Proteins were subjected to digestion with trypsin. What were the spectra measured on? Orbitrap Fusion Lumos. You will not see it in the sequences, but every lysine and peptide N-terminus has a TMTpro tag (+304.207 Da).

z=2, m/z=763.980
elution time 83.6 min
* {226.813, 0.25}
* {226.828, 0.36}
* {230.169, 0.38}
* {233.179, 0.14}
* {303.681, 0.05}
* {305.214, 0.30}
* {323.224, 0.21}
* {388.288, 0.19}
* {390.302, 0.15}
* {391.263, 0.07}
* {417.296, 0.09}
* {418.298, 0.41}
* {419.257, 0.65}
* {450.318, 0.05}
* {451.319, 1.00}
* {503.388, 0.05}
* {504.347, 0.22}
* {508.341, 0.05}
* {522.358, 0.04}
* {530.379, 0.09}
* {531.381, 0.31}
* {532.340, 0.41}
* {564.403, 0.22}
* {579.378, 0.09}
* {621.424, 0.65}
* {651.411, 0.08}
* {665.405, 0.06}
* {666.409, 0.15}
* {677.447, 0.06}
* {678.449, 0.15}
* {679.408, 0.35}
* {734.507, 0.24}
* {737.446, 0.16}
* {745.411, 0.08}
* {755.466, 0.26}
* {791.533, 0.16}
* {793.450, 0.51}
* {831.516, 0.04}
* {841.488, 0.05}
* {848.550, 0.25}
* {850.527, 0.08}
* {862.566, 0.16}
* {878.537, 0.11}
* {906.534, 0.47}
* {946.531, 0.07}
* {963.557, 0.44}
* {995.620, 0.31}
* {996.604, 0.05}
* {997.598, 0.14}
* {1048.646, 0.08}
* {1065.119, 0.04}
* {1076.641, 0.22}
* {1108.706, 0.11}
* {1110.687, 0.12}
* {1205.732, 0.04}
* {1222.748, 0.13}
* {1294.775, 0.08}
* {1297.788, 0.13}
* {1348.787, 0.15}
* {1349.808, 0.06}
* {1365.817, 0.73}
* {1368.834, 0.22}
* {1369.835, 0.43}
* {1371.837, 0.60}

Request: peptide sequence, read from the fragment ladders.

From precursor m/z 763.980 and charge 2+, the neutral mass comes to 1525.945 Da.

y series, C-terminal end first, starting from the mass of water plus a proton (19.018):
y1 451.319: +432.301 = K(+304.21)
y2 564.403: +113.084 = L/I
y3 621.424: +57.021 = G
y4 734.507: +113.083 = L/I
y5 848.550: +114.043 = N
y6 995.620: +147.070 = F
y7 1108.706: +113.086 = L/I
Whole peptide (MH+) minus the last y ion: 418.25 = N with the terminal +304.21

b ladder, starting at 1.007 for a proton, read from the N-terminus:
b1 419.257: +418.250 = N with the terminal +304.21
b2 532.340: +113.083 = L/I
b3 679.408: +147.068 = F
b4 793.450: +114.042 = N
b5 906.534: +113.084 = L/I
b6 963.557: +57.023 = G
b7 1076.641: +113.084 = L/I
MH+ minus water minus the last b ion: 432.30 = K(+304.21)

The spectrum is assigned to NIFNLGIK, calculated mass 1525.948 Da. Caveat: nothing in these steps tells L from I.

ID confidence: secure
Marked peaks: 305.214 whole tag; 391.263 a1; 419.257 b1; 451.319 y1; 504.347 a2; 532.340 b2; 564.403 y2; 621.424 y3; 651.411 a3; 679.408 b3; 734.507 y4; 755.466 parent-NH3++; 793.450 b4; 831.516 y5-NH3; 848.550 y5; 878.537 a5; 906.534 b5; 946.531 b6-NH3; 963.557 b6; 995.620 y6; 1048.646 a7; 1076.641 b7; 1108.706 y7
Probable co-eluting peptide: LIFLASQK, 2+, precursor 764.49. Ions: 531.381 b2; 579.378 y2; 666.409 y3; 678.449 b3; 737.446 y4; 791.533 b4; 850.527 y5; 862.566 b5; 997.598 y6; 1110.687 y7